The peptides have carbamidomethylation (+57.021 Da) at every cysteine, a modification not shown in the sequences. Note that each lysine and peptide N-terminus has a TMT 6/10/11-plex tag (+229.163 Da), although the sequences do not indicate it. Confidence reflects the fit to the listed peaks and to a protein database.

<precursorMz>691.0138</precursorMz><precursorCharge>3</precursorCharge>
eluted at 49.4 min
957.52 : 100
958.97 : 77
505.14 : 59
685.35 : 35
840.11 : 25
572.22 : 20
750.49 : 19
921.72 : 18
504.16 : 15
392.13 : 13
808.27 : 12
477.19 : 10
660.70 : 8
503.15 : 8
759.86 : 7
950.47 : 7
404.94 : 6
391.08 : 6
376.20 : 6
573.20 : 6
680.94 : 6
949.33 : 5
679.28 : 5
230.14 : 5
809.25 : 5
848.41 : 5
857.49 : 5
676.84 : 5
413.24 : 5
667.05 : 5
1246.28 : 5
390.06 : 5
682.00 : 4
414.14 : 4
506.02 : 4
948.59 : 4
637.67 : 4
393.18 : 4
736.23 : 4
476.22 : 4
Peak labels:
m/z 685.35: prec-H2O^3
m/z 840.11: y(12)^2
m/z 572.22: y(3)
m/z 750.49: b(10)^2
m/z 759.86: y(11)^2
m/z 376.20: y(1)
m/z 573.20: y(3) isotope
m/z 848.41: b(12)^2
m/z 413.24: y(5)^2
Sequence: YCNCNSSMPRPVK
P(correct): 99%
Close rivals: none found
Mods: only the fixed ones
Formula: C81[13C]8H145N23[15N]2O25S3
From protein: Phosphofurin acidic cluster sorting protein 1 (Pacs1, Q8K212)
Order taken from the database: N3-M8, P9-R10, P11-V12

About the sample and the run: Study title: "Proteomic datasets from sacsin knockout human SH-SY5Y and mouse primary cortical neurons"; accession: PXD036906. The sample derives from Mus musculus. Digestion of the proteins employed trypsin. The experiment used CID for fragmentation. MS2 resolution: low (0.5 m/z tolerance).